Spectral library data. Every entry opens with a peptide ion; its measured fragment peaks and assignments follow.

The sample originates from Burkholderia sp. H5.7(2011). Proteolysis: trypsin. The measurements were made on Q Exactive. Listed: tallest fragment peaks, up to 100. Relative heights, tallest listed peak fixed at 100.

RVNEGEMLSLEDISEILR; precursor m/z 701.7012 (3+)
147.113: 8
157.134: 7
169.098: 4
169.134: 4
171.114: 5
173.129: 32 [LS-CO internal]
175.119: 48 [y1+]
183.114: 13 [LS-H2O internal]
183.149: 4
185.165: 6
186.125: 5
187.111: 4
199.182: 5
200.104: 5
201.124: 38 [LS internal]
215.140: 13 [LE-CO internal]
229.119: 4 [DI internal]
243.134: 8 [LE internal]
245.078: 5 [ED internal]
288.205: 19 [y2+]
298.142: 4
303.681: 11
312.157: 6 [SLE-H2O internal]
314.153: 13
330.166: 8 [SLE internal]
343.164: 4 [b6++]
358.162: 12 [LED internal]
401.289: 16 [y3+]
427.186: 5
434.227: 7
445.193: 7 [SLED internal]
499.259: 5 [b4+]
500.241: 7 [b9-NH3++]
530.330: 23 [y4+]
556.284: 6 [b5+]
576.227: 5
579.808: 5
606.287: 4
607.296: 5
617.364: 78 [y5+]
657.324: 5
685.327: 100 [b6+]
690.342: 8
699.344: 4
709.393: 5
730.448: 44 [y6+]
753.358: 13
788.370: 14 [a7+]
816.368: 90 [b7+]
845.474: 71 [y7+]
866.475: 5
867.443: 23 [y15++]
901.453: 14 [a8+]
902.455: 18
911.494: 6
929.453: 38 [b8+]
956.502: 13 [y8-H2O+]
974.518: 88 [y8+]
981.483: 5
989.494: 7
998.486: 45 [b9-H2O+]
999.478: 47
1016.481: 29 [b9+]
1017.489: 37 [b9+ M+1]
1087.608: 22 [y9+]
1088.604: 25 [y9+ M+1]
1129.565: 7 [b10+]
1157.592: 18 [y10-NH3+]
1174.632: 27 [y10+]
1175.635: 40
1373.630: 13 [b12+]
1374.652: 22
1375.632: 6
Chance of being right: 0.99

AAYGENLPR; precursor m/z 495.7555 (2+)
70.066: 14 [immonium P]
72.082: 5
74.061: 1
84.045: 2 [immonium E-H2O]
84.081: 3
86.097: 9 [immonium L/I]
87.056: 1 [immonium N]
101.072: 1
102.056: 3 [immonium E]
110.072: 2
115.087: 28 [a2+]
119.050: 2
127.087: 1
129.102: 5
136.076: 100 [immonium Y]
141.102: 3
143.082: 15 [b2+]
147.044: 1
147.113: 2
158.093: 1 [y1-NH3+]
169.097: 3
171.113: 1
175.119: 8 [y1+]
187.071: 2 [GE internal]
193.097: 3 [YG-CO internal]
199.108: 1
207.113: 7 [AY-CO internal]
208.972: 1
212.140: 1
221.092: 7 [YG internal]
235.109: 1 [AY internal]
240.135: 2
255.145: 7 [y2-NH3+]
265.119: 3
272.172: 19 [y2+]
292.131: 1 [AYG internal]
293.114: 1
301.115: 3 [GEN internal]
350.136: 1 [YGE internal]
359.242: 1
385.257: 3 [y3+]
402.708: 1
416.707: 2
424.718: 1 [y7++]
425.219: 4
458.309: 1
465.727: 1
472.612: 1
483.275: 1
489.800: 2
499.299: 11 [y4+]
500.302: 12
533.248: 1
578.264: 1
587.352: 1
611.329: 1
624.362: 2
628.342: 7 [y5+]
629.344: 11
629.835: 2
668.351: 3
669.338: 2
685.363: 29 [y6+]
686.366: 59
701.397: 6
830.443: 2
848.430: 5 [y7+]
849.429: 31
920.470: 3
978.591: 1
Chance of being right: 0.99